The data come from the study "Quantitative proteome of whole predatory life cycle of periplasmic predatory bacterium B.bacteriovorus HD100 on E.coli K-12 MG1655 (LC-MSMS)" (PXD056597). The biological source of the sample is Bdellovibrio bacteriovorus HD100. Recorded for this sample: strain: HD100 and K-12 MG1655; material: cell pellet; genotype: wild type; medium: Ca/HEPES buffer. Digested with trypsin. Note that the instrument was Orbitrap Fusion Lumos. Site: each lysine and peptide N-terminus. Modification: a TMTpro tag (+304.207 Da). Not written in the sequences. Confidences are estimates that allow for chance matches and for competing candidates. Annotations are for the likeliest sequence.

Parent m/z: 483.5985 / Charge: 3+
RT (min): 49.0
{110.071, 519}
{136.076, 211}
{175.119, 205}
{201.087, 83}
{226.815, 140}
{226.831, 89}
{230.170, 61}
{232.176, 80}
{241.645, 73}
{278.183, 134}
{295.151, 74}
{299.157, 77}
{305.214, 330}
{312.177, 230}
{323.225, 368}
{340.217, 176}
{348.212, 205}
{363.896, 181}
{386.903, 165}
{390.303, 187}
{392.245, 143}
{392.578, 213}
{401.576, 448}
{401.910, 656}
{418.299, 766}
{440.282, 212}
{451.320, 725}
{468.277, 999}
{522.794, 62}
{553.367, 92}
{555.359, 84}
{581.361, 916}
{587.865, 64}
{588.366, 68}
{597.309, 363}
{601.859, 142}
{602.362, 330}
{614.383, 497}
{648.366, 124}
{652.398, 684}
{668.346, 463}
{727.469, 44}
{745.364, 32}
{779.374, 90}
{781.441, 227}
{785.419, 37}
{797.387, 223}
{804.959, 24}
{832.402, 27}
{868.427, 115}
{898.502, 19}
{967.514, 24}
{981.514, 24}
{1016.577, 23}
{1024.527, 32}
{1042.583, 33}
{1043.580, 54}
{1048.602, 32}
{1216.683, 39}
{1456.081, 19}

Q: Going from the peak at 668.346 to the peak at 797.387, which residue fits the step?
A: Delta = 129.041; match: glutamate (E) (residue mass 129.043).

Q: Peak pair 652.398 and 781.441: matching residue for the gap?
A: The step is 129.043; glutamate (E) has residue mass 129.043 and matches it.

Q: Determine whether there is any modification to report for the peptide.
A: Nope.

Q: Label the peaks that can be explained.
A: 175.119 (y1); 312.177 (y2); 241.645 (y4++); 597.309 (y5); 299.157 (y5++); 668.346 (y6); 797.387 (y7); 868.427 (y8); 981.514 (y9); 468.277 (b1); 581.361 (b2); 652.398 (b3); 781.441 (b4); 1024.527 (b7); 295.151 (y2-NH3); 779.374 (y7-H2O); 440.282 (a1); 553.367 (a2); 201.087 (int(AE)); 110.071 (immonium H); 136.076 (immonium Y); 305.214 (tag ion)

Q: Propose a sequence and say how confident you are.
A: YLAEADGIHR, probability 99%

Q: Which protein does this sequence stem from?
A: Lipoprotein (Bd1804, Q6MM41), residues 57 to 66.

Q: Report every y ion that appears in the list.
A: y1, y2, y4, y5, y6, y7, y8 and y9.

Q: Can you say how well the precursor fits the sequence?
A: The error is -0.5 ppm, given a calculated m/z of 483.5987.